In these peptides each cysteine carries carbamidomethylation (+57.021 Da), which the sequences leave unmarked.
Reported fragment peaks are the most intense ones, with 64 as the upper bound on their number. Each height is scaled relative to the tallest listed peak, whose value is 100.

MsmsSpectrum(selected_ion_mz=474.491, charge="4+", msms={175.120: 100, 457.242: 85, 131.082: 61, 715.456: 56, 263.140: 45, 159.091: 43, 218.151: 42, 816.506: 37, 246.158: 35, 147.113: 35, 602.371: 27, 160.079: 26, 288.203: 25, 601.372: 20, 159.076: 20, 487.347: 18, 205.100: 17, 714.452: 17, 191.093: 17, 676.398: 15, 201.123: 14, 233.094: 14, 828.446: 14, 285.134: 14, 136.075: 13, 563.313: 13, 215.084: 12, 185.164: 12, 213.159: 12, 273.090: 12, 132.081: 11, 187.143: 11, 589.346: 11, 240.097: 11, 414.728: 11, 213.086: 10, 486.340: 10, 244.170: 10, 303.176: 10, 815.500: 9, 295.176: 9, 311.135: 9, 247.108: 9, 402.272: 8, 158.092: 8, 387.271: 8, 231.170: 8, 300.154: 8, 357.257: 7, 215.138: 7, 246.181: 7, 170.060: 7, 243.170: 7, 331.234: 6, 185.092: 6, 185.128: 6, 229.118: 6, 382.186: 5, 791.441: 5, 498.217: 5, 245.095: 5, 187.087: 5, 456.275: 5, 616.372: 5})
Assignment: SAWTVHFHTPDVDALAK
Certainty: fairly high, 90%
Mods: none
Calculated mass: 1893.9373 Da
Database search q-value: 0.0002
Source protein: 27 kDa antigen Cfp30B (SRIMR7_35400, A0ABY3ZBA5)
Protein positions: 69-85
Taxon: Streptomyces rimosus
Observed mass: 1893.935 Da
Marked peaks: 131.082 [a2]; 147.113 [y1]; 159.076 [b2]; 159.091 [W immonium]; 201.123 [y2-NH3]; 218.151 [y2]; 300.154 [internal-DAL]; 331.234 [y3]; 402.272 [y4]; 414.728 [y8++]; 616.372 [y6]; 828.446 [y8]

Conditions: The sample was obtained from Streptomyces rimosus subsp. rimosus. The sample: material: cells. The protease here was trypsin. MS instrument: Q Exactive HF. Fragments with a clear isotope pattern were recalculated as singly charged ions.